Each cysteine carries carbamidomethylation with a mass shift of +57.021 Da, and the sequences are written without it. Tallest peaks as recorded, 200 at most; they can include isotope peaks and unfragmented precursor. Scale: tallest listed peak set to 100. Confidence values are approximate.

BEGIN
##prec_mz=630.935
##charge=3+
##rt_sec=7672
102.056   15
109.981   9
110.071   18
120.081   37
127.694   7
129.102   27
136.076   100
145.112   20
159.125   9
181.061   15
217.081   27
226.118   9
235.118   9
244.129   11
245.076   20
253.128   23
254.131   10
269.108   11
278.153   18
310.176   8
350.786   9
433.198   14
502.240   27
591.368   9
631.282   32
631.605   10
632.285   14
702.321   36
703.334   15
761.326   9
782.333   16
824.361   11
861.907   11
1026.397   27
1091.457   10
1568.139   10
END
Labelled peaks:
102.056 imm. E
110.071 imm. H
120.081 imm. F
129.102 y1-H2O
136.076 imm. Y
217.081 a2
244.129 int(DK)
245.076 b2
269.108 int(HM)
278.153 y2
433.198 y7²⁺
502.240 y4
702.321 y6
782.333 b6
1026.397 b8
Suggested sequence: DEDKFFEDYAESHMK (90%)
Formula: C83H115N19O30S
Calculated mass: 1889.7778 Da
Backbone bonds with an ion: 6 of 14
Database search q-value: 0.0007

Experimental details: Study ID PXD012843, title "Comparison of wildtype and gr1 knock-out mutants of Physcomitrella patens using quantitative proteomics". Taxon: Physcomitrium patens. Experimental condition: material: protonema; treatment: high light; time: 1 h; mixed genotypes: wild type background (plastid roGFP2 sensor line) and gr1 knockout. Proteins were subjected to digestion with trypsin. The peptide ions were fragmented by HCD; the mass spectrometer was Q Exactive.